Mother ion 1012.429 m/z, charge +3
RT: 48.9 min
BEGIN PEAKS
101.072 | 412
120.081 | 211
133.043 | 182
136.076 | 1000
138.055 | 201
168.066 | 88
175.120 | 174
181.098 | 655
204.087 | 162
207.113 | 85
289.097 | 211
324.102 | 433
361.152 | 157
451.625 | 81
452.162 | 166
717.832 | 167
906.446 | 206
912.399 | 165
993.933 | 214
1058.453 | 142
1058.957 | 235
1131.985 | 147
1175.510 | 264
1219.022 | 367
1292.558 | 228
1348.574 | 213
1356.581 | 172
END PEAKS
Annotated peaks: y1 = 175.120, y7 = 906.446, y11++ = 717.832, y14++ = 912.399, y15++ = 993.933, y16++ = 1058.453, y17++ = 1131.985, y18++ = 1175.510, y19++ = 1219.022, y20++ = 1292.558, y21++ = 1356.581, b2 = 324.102, b3 = 452.162, internal C(cam)Q = 289.097, Imm-Q = 101.072, Imm-F = 120.081, Imm-C(cam) = 133.043, Imm-Y = 136.076, y16++ isotope = 1058.957
Peptide call: YC(cam)QFSSFEYTC(cam)QPC(cam)RDQQTLC(cam)TR (confident, 99%)
Chemical formula: C126H187N37O43S4; Intensity explained: 76%; Source protein: Dickkopf-related protein 3 (DKK3, F6WE78); Protein positions: 276-298; Organism: Equus caballus; Observed mass: 3034.265 Da

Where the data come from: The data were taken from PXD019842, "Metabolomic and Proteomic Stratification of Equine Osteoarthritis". The biological source of the sample is Equus caballus. The sample: material: synovial fluid; extract: ProteoMiner depleted. Protease for the digest: trypsin. Spectrometer: Q Exactive.